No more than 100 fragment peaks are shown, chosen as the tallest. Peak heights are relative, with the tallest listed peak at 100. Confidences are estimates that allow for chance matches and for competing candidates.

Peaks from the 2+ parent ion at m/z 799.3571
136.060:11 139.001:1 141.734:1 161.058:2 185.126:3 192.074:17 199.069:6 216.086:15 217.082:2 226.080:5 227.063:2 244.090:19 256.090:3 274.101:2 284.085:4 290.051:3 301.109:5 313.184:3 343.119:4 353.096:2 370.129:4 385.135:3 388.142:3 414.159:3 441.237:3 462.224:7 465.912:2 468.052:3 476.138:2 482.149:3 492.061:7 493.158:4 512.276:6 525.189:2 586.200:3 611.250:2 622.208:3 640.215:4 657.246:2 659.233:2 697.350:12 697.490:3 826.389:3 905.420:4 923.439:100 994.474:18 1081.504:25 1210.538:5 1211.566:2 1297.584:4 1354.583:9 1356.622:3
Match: NEGSESAPEGQAQQR[Label:13C(6)15N(4)]
Certainty: very high
Mods: a heavy SILAC label on R15
Theoretical neutral mass: 1596.7004 Da
Precursor error: -0.4 ppm
Share of listed intensity explained: 72%
Cleavages seen: 12 of 14
Source protein: Y-box-binding protein 1 (YBX1, P67809)
Fragment assignments: y1 +R[Label:13C(6)15N(4)] (185.126); y2 +Q (313.184); y3 +Q (441.237); y4 +A (512.276); y6 +GQ (697.350); y7 +E (826.389); y8 +P (923.439); y8²⁺ (462.224); y9 +A (994.474); y10 +S (1081.504); y11 +E (1210.538); y12 +S (1297.584); y13 +G (1354.583); b2 +NE (244.090); b3 +G (301.109); b4 +S (388.142); y8-H2O (905.420); b2-H2O (226.080); b2-NH3 (227.063); b3-NH3 (284.085); b4-H2O (370.129); b6-H2O (586.200); b7-H2O (657.246); int SE-H2O (199.069); int SE (217.082); int EGS-H2O (256.090); int EGS (274.101)

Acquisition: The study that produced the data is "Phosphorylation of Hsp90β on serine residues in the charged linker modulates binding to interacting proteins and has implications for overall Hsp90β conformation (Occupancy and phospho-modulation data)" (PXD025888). This sample is of Homo sapiens origin. The data come from Orbitrap Fusion.